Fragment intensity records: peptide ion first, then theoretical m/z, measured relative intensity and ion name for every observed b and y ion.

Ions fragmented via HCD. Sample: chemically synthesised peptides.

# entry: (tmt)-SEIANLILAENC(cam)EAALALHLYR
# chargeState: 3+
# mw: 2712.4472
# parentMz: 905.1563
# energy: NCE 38
175.119; 13 [y1+] / 338.182; 9 [y2+] / 446.245; 9 [b2+] / 451.266; 10 [y3+]
559.329; 15 [b3+] / 588.325; 25 [y4+] / 630.366; 24 [b4+] / 701.409; 17 [y5+]
744.409; 100 [b5+] / 772.446; 24 [y6+] / 857.493; 90 [b6+] / 885.531; 23 [y7+]
956.568; 19 [y8+] / 970.577; 45 [b7+] / 1027.605; 23 [y9+] / 1083.661; 18 [b8+]
1154.698; 7 [b9+] / 1156.647; 13 [y10+] / 1316.678; 8 [y11+] / 1430.721; 8 [y12+]
1559.763; 6 [y13+] / 1630.801; 7 [y14+]
$$$$

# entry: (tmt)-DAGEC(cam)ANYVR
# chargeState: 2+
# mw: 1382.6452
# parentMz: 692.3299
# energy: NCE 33
175.119; 100 [y1+] / 274.187; 10 [y2+] / 345.197; 81 [b1+] / 416.234; 26 [b2+]
437.251; 9 [y3+] / 473.256; 12 [b3+] / 551.294; 5 [y4+] / 602.298; 51 [b4+]
622.331; 12 [y5+] / 762.329; 29 [b5+] / 782.361; 35 [y6+] / 833.366; 31 [b6+]
911.404; 6 [y7+] / 947.409; 74 [b7+] / 968.425; 31 [y8+] / 1039.463; 84 [y9+]
1110.472; 44 [b8+] / 1209.541; 30 [b9+]
$$$$

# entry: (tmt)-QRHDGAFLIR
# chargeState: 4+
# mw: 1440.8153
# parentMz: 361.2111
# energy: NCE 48
120.081; 100 [imm(F)] / 175.119; 43 [y1+] / 217.801; 2 [b3+++] / 256.143; 2 [b4+++]
257.669; 8 [b2++] / 288.203; 27 [y2+] / 326.198; 6 [b3++] / 358.229; 8 [b1+]
383.712; 28 [b4++] / 401.287; 13 [y3+] / 412.222; 9 [b5++] / 514.330; 5 [b2+]
548.355; 1 [y4+]
$$$$